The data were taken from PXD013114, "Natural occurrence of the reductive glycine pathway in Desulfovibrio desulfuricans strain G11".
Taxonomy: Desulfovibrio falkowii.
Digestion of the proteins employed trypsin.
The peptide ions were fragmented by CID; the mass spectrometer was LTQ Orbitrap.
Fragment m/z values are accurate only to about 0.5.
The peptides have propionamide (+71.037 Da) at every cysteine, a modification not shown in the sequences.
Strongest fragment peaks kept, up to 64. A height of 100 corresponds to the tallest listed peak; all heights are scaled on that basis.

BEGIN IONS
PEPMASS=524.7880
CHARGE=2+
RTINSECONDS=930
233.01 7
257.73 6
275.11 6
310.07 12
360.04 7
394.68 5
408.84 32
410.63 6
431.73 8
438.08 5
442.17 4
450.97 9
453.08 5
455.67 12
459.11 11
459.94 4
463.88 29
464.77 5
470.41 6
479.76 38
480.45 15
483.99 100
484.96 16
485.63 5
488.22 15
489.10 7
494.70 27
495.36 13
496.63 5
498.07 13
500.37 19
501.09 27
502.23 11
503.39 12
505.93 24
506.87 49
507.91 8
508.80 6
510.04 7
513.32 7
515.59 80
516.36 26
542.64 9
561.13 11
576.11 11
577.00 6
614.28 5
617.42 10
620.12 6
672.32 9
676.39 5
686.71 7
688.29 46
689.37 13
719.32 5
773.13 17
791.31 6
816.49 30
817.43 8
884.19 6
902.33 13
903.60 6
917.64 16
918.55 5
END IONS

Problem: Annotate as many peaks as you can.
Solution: 488.22 = y4+ | 617.42 = y5+ | 688.29 = y6+ | 816.49 = y7+ | 408.84 = y7++ | 917.64 = y8+ | 459.11 = y8++ | 233.01 = b2+ | 561.13 = b5+ | 902.33 = b8+ | 515.59 = p-H2O++ | 689.37 = y6+ isotope | 817.43 = y7+ isotope | 918.55 = y8+ isotope

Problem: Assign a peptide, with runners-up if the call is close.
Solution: MTKAELVEK, confident